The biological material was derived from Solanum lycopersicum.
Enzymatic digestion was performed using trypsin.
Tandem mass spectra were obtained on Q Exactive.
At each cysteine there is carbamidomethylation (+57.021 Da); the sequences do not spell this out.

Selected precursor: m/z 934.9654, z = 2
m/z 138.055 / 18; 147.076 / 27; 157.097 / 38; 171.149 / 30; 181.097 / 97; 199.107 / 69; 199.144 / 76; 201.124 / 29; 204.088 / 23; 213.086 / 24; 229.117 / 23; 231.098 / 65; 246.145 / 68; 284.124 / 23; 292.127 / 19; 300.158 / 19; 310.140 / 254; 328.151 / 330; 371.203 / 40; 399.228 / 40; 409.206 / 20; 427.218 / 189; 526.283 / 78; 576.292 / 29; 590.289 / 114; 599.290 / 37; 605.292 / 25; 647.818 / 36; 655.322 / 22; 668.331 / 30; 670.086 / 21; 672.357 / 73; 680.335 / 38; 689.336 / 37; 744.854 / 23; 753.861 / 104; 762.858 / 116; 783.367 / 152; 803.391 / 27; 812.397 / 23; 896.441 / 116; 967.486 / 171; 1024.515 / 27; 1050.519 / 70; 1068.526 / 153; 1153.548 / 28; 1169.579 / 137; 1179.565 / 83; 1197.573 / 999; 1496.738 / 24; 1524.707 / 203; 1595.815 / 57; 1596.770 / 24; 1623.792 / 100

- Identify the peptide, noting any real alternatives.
  VDRPAEDIATEPTEVVGA, probability 0.99

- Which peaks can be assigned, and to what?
  147.08: y2
157.10: int. VG
171.15: int. VV-CO
181.10: int. PT-H2O
199.11: int. PT
199.14: int. VV
201.12: int. DI-CO
213.09: int. TE-H2O
229.12: int. DI
231.10: int. TE
246.15: y3
310.14: int. TEP-H2O
328.15: int. TEP
371.20: b3
427.22: int. PTEV
526.28: int. PTEVV
590.29: b11-H2O^2
599.29: b11^2
647.82: b12^2
668.33: b6
672.36: y7
689.34: b13-H2O^2
753.86: b14-H2O^2
762.86: b14^2
783.37: b7
803.39: b15-H2O^2
812.40: b15^2
896.44: b8
967.49: b9
1050.52: b10-H2O
1068.53: b10
1169.58: a11
1179.57: b11-H2O
1197.57: b11
1524.71: b14
1623.79: b15

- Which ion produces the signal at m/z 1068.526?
  The m/z 1068.526 peak is b10, meaning the first 10 residues (VDRPAEDIAT), charge 1+.